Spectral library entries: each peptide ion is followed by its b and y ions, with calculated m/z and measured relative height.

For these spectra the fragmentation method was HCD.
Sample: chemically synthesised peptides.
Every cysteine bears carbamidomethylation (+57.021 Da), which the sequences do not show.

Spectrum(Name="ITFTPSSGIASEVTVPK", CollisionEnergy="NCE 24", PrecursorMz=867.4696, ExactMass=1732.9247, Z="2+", Mz=[215.139, 244.166, 343.234, 362.207, 444.282, 463.255, 543.350, 636.346, 672.393, 686.870, 734.372, 759.425, 760.404, 810.928, 830.462, 904.477, 943.546, 975.515, 1000.567, 1087.599, 1174.631, 1271.684, 1290.658, 1372.732, 1391.705, 1490.774, 1519.800], int=[11.0, 28.0, 3.0, 5.0, 4.0, 27.0, 2.0, 58.0, 1.0, 22.0, 1.0, 5.0, 6.0, 3.0, 10.0, 2.0, 3.0, 1.0, 10.0, 6.0, 5.0, 100.0, 1.0, 11.0, 1.0, 5.0, 7.0], annotation=["b2", "y2", "y3", "b3", "y4", "b4", "y5", "y13^2", "y6", "y14^2", "b7", "y7", "y15^2", "y16^2", "y8", "b9", "y9", "b10", "y10", "y11", "y12", "y13", "b13", "y14", "b14", "b15", "y15"])

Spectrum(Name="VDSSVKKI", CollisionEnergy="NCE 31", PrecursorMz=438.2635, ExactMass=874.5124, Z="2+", Mz=[132.102, 215.103, 260.197, 287.700, 302.135, 331.216, 388.292, 388.729, 389.167, 487.360, 574.392, 661.424, 744.425, 776.451], int=[15.0, 66.0, 35.0, 4.0, 5.0, 30.0, 39.0, 34.0, 17.0, 16.0, 15.0, 74.0, 9.0, 100.0], annotation=["y1", "b2", "y2", "y5^2", "b3", "y6^2", "y3", "y7^2", "b4", "y4", "y5", "y6", "b7", "y7"])

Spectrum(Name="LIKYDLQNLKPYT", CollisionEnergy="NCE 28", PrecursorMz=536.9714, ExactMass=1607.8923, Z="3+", Mz=[120.066, 227.175, 283.129, 317.184, 355.270, 373.726, 380.182, 432.235, 437.755, 494.777, 508.277, 518.334, 551.319, 621.361, 633.361, 663.893, 691.869, 735.404, 745.424, 746.445, 748.411, 863.462, 874.503, 988.546, 1101.630], int=[93.0, 50.0, 10.0, 12.0, 6.0, 16.0, 89.0, 5.0, 17.0, 13.0, 57.0, 6.0, 5.0, 32.0, 62.0, 8.0, 100.0, 81.0, 17.0, 53.0, 33.0, 7.0, 14.0, 12.0, 10.0], annotation=["y1", "b2", "y2", "b5^2", "b3", "b6^2", "y3", "y7^2", "b7^2", "b8^2", "y4", "b4", "b9^2", "y5", "b5", "b11^2", "y11^2", "y6", "b12^2", "b6", "y12^2", "y7", "b7", "b8", "b9"])

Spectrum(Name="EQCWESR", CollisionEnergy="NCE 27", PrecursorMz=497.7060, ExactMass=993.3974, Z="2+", Mz=[175.119, 258.108, 262.151, 289.140, 369.155, 391.194, 418.139, 433.185, 577.273, 737.304, 865.362], int=[9.0, 11.0, 57.0, 1.0, 32.0, 73.0, 3.0, 3.0, 78.0, 100.0, 1.0], annotation=["y1", "b2", "y2", "y4^2", "y5^2", "y3", "b3", "y6^2", "y4", "y5", "y6"])

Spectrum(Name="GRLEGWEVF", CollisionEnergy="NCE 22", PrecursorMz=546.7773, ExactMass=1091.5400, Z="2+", Mz=[166.086, 265.155, 350.182, 394.197, 414.704, 456.257, 464.238, 513.278, 699.357, 828.400, 927.468], int=[57.0, 25.0, 4.0, 2.0, 26.0, 4.0, 32.0, 1.0, 14.0, 100.0, 78.0], annotation=["y1", "y2", "b6^2", "y3", "b7^2", "b4", "b8^2", "b5", "b6", "b7", "b8"])

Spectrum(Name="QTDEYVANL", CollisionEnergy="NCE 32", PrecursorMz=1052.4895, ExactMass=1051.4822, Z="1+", Mz=[230.114, 246.145, 345.140, 474.183, 637.246, 736.315, 807.352], int=[42.3, 25.0, 40.4, 100.0, 86.5, 25.0, 13.5], annotation=["b2", "y2", "b3", "b4", "b5", "b6", "b7"])

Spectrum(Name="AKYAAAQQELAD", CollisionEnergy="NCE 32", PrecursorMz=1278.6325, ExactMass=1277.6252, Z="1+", Mz=[200.139, 363.203, 434.240, 505.277, 576.314, 704.373, 832.431, 961.474, 1074.558, 1145.595], int=[25.0, 38.0, 70.0, 89.0, 100.0, 69.0, 53.0, 74.0, 56.0, 29.0], annotation=["b2", "b3", "b4", "b5", "b6", "b7", "b8", "b9", "b10", "b11"])

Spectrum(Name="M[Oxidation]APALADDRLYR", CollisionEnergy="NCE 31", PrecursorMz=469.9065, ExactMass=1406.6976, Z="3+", Mz=[175.119, 219.080, 304.187, 361.701, 451.266, 454.733, 511.275, 546.793, 595.320, 607.367, 630.838], int=[8.0, 9.0, 6.0, 29.0, 2.0, 4.0, 10.0, 15.0, 100.0, 2.0, 8.0], annotation=["y1", "b2", "y4^2", "y5^2", "y3", "y7^2", "y8^2", "y9^2", "y10^2", "y4", "y11^2"])

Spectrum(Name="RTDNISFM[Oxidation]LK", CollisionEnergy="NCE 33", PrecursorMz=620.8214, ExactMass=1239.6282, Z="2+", Mz=[147.113, 258.156, 260.197, 300.659, 344.175, 373.183, 407.232, 417.709, 487.226, 491.227, 554.301, 600.310, 641.333, 687.342, 834.410, 868.460, 981.446, 1084.534, 1094.530], int=[58.0, 3.0, 46.0, 2.0, 11.0, 38.0, 14.0, 2.0, 18.0, 6.0, 7.0, 30.0, 7.0, 59.0, 100.0, 7.0, 47.0, 2.0, 12.0], annotation=["y1", "b2", "y2", "b5^2", "b6^2", "b3", "y3", "b7^2", "b4", "b8^2", "y4", "b5", "y5", "b6", "b7", "y7", "b8", "y9", "b9"])

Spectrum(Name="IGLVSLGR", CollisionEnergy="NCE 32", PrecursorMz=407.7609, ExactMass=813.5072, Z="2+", Mz=[171.113, 175.119, 232.140, 284.197, 345.224, 432.257, 531.325, 644.409, 701.430], int=[20.0, 7.0, 4.0, 13.0, 7.0, 65.0, 58.0, 24.0, 100.0], annotation=["b2", "y1", "y2", "b3", "y3", "y4", "y5", "y6", "y7"])

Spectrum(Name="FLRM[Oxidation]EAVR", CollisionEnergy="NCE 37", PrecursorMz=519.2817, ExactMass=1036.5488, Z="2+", Mz=[175.119, 261.160, 345.224, 417.261, 474.267, 621.302, 693.339, 764.376, 863.444], int=[100.0, 18.0, 25.0, 10.0, 21.0, 5.0, 8.0, 13.0, 4.0], annotation=["y1", "b2", "y3", "b3", "y4", "y5", "b5", "b6", "b7"])

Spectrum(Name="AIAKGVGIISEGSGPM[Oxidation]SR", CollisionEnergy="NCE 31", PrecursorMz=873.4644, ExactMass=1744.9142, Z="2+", Mz=[175.119, 185.128, 256.166, 262.151, 384.261, 441.282, 506.239, 540.350, 563.261, 597.372, 707.314, 710.456, 745.885, 781.404, 823.540, 836.357, 923.389, 1036.473, 1039.615, 1149.557, 1206.578, 1305.647, 1362.668, 1490.763], int=[9.0, 46.0, 26.0, 6.0, 20.0, 49.0, 5.0, 66.0, 5.0, 15.0, 35.0, 28.0, 68.0, 49.0, 14.0, 16.0, 78.0, 84.0, 7.0, 14.0, 100.0, 13.0, 83.0, 6.0], annotation=["y1", "b2", "b3", "y2", "b4", "b5", "y4", "b6", "y5", "b7", "y7", "b8", "y15^2", "y16^2", "b9", "y8", "y9", "y10", "b11", "y11", "y12", "y13", "y14", "y15"])

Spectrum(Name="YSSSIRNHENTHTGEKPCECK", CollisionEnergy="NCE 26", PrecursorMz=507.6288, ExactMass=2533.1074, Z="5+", Mz=[251.103, 307.143, 347.138, 487.547, 504.218, 530.561, 554.742, 623.271, 693.269, 730.816, 733.001, 795.338], int=[46.7, 20.0, 20.0, 6.7, 100.0, 6.7, 46.7, 13.3, 33.3, 20.0, 13.3, 6.7], annotation=["b2", "y2", "y5^2", "y12^3", "y8^2", "y13^3", "y9^2", "y10^2", "y5", "y12^2", "y18^3", "y13^2"])

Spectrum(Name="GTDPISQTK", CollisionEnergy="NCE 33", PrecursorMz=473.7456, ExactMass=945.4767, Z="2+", Mz=[147.113, 159.076, 248.160, 274.103, 288.671, 337.198, 371.156, 376.219, 394.711, 445.235, 463.251, 576.335, 673.388, 788.415], int=[7.0, 14.0, 13.0, 4.0, 1.0, 59.0, 1.0, 6.0, 4.0, 5.0, 68.0, 35.0, 100.0, 25.0], annotation=["y1", "b2", "y2", "b3", "y5^2", "y6^2", "b4", "y3", "y7^2", "y8^2", "y4", "y5", "y6", "y7"])